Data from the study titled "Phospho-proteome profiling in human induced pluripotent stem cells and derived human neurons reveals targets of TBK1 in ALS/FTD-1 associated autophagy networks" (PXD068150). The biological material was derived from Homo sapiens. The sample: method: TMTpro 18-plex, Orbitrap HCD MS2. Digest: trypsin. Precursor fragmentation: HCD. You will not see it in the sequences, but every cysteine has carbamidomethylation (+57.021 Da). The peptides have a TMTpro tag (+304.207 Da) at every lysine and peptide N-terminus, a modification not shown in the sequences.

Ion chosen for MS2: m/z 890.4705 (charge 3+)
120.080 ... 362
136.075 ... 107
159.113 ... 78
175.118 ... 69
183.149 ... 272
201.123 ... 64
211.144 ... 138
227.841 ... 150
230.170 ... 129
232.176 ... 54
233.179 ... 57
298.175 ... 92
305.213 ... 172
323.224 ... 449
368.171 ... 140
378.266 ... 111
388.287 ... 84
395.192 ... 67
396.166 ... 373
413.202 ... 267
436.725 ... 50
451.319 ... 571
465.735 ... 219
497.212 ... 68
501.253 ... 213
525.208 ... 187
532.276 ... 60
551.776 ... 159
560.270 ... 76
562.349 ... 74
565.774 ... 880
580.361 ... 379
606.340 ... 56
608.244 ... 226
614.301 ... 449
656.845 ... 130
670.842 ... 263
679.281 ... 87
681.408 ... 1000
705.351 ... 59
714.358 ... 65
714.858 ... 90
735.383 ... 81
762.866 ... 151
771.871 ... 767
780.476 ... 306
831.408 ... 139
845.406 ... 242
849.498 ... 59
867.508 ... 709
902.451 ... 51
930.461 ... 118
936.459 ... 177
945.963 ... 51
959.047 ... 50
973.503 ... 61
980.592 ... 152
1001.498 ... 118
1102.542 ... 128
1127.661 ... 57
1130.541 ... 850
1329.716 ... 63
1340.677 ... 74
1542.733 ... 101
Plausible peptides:
* Q(-nh3)FHETAEPISDFLSVTEK | 70%
Marked peaks:
120.080  imm F
183.149  int. PI-CO
201.123  int. IS
211.144  int. PI
298.175  int. PIS
305.213  whole tag
413.202  int. PISD
451.319  y1
465.735  b5++
501.253  b6++
560.270  int. PISDF
562.349  y2-H2O
565.774  b7++
580.361  y2
614.301  b8++
656.845  y9-NH3++
670.842  b9++
681.408  y3
705.351  b10-H2O++
714.358  b10++
714.858  b10++ iso1
762.866  b11-H2O++
771.871  b11++
780.476  y4
845.406  b12++
849.498  y5-H2O
867.508  y5
930.461  b5
936.459  b14-H2O++
973.503  a6
980.592  y6
1001.498  b6
1102.542  a7
1127.661  y7
1130.541  b7
1329.716  y9
1340.677  b9
1542.733  b11